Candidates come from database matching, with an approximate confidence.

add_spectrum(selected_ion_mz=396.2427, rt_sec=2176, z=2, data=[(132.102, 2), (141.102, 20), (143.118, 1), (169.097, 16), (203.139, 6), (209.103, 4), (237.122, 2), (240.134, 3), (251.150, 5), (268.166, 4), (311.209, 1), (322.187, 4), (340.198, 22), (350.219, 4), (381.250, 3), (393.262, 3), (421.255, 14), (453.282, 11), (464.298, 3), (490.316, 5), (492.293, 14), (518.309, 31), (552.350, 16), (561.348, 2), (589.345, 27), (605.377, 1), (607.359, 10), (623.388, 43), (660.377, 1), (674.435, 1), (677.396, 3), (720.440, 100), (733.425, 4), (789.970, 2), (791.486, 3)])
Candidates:
1. APAVIHAL (confidence 99%)
Intensity explained: 87% | Cleavages seen: 7 of 7 | Protein: ATPase family AAA domain-containing protein 2 (ATAD2, Q6PL18) | Location: 810-817 | Species: Homo sapiens | Observed mass: 790.471 Da
Fragment annotation:
y1	132.102
a2	141.102
b2	169.097
y2	203.139
internal HA	209.103
b3	240.134
internal IH	251.150
internal PAV	268.166
y3-H2O	322.187
y3	340.198
internal VIH	350.219
internal PAVI	381.250
internal AVIH	421.255
y4	453.282
internal PAVIH	518.309
y5	552.350
a6	561.348
b6	589.345
y6	623.388
b7	660.377
y7	720.440

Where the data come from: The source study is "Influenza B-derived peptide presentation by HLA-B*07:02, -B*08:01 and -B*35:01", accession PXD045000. organism=Homo sapiens. Protease treatment was omitted before the peptides were measured. Run on Q Exactive.